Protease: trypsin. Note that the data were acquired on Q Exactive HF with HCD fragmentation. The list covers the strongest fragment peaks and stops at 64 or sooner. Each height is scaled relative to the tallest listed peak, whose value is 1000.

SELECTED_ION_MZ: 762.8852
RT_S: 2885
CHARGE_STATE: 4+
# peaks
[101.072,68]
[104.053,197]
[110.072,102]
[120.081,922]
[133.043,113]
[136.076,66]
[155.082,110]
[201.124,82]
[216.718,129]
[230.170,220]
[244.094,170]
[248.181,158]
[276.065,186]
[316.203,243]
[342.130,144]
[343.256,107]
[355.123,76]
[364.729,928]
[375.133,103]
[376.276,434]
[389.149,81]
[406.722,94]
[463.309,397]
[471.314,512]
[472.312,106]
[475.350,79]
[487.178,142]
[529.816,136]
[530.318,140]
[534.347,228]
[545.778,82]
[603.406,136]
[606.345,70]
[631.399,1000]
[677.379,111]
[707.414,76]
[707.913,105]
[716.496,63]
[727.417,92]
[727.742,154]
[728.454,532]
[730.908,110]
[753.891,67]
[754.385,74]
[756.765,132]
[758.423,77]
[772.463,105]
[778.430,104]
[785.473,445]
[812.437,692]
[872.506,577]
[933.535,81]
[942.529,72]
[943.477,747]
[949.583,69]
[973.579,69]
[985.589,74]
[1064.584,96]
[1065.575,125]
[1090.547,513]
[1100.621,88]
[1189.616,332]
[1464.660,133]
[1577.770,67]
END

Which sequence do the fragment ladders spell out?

The precursor ion at m/z 762.8852 carries charge 4+, so its neutral mass is 3047.512 Da.

y series, read from the C-terminus, beginning at water plus a proton (19.018):
y1 376.276: +357.258 = K(+229.16)
y2 463.309: +87.033 = S
y3 534.347: +71.038 = A
y4 631.399: +97.052 = P
y5 728.454: +97.055 = P
y6 785.473: +57.019 = G
y7 872.506: +87.033 = S
y8 985.589: +113.083 = L/I
y9 1100.621: +115.032 = D
From the final y ion to the whole peptide (MH+): 1947.90 = a gap that this step does not resolve

The b series goes from the N-terminus, and its starting value is a proton (1.007):
b1 343.256: +342.249 = L/I with the terminal +229.16
b2 471.314: +128.058 = Q
b 812.437: +341.123 = a gap that this step does not resolve
b 943.477: +131.040 = M
b 1090.547: +147.070 = F
b 1189.616: +99.069 = V
b 1464.660: +275.044 = tentatively C(+57.02) + D, order unknown

Across the two ladders, b 1464.660 to the complement of y 1100.621: 484.25 = a gap that this step does not resolve

From these steps alone: (tmt)-LQ(341.123 Da)MFV(275.044 Da)(484.25 Da)DLSGPPASK(tmt). Mass does not tell L from I, so L stands for either.

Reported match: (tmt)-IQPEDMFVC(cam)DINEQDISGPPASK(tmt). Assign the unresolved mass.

341.123 Da is PED, whose residues add up to 341.122.
275.044 Da is C(cam)D, whose residues add up to 275.058.
484.25 Da is INEQ, whose residues add up to 484.228.
The whole peptide comes to 3047.499 Da, against 3047.512 measured.

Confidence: 99%
Peak annotations:
101.07  imm Q
104.05  imm M
120.08  imm F
133.04  imm C(cam)
155.08  int(GP)
201.12  int(IS)
230.17  cleaved tag
244.09  int(NE)
276.07  int(C(cam)D)
316.20  y4^2
342.13  int(PED)
343.26  b1
364.73  y5^2
375.13  int(VC(cam)D)
376.28  y1
389.15  int(C(cam)DI)
463.31  y2
471.31  b2
487.18  int(NEQD)
534.35  y3
631.40  y4
728.45  y5
785.47  y6
812.44  b5
872.51  y7
943.48  b6
985.59  y8
1090.55  b7
1100.62  y9
1189.62  b8
1464.66  b10
1577.77  b11